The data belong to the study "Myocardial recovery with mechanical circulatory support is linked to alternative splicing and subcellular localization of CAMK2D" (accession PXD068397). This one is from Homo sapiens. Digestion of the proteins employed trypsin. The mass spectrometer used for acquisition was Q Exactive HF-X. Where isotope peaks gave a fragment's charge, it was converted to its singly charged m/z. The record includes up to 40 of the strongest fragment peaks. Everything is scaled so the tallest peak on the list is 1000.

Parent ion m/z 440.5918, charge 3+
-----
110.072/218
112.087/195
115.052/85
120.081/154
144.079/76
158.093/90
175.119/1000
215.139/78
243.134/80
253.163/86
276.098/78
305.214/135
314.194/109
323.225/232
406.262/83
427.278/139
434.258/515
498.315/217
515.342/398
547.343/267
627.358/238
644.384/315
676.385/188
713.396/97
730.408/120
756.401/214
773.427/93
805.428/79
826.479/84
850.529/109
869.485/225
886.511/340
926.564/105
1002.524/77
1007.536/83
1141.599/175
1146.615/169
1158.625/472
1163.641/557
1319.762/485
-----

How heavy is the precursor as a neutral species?
In daltons, 1318.754, from (m/z − 1.00728) × 3.

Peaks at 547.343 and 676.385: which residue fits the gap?
The gap amounts to 129.042; the matching residue is glutamate (E) at residue mass 129.043.

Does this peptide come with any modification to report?
Yes, report a TMTpro tag on the N-terminus.

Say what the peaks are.
112.087 immonium R-17; 158.093 y1-17; 175.119 y1; 215.139 internal-LE-28; 243.134 internal-LE; 305.214 tag ion; 314.194 y2-17; 406.262 a1; 427.278 y3-17; 434.258 b1; 498.315 y4-17; 515.342 y4; 547.343 b2; 627.358 y5-17; 644.384 y5; 676.385 b3; 756.401 y6-17; 773.427 y6; 805.428 b4; 869.485 y7-17; 886.511 y7; 1319.762 p

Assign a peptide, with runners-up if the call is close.
* [TMTpro]-ELEEALRR 85%
* [TMTpro]-ELEEAIRR 5%
* [TMTpro]-EIEEALRR 5%
Leucine and isoleucine cannot be told apart here.

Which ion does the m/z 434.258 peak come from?
m/z 434.258 is due to b1, that is, the first residue (E), charge 1+.

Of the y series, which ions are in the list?
y1, y4, y5, y6 and y7.

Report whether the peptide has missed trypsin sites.
Yes, 1; the enzyme did not cut after R7.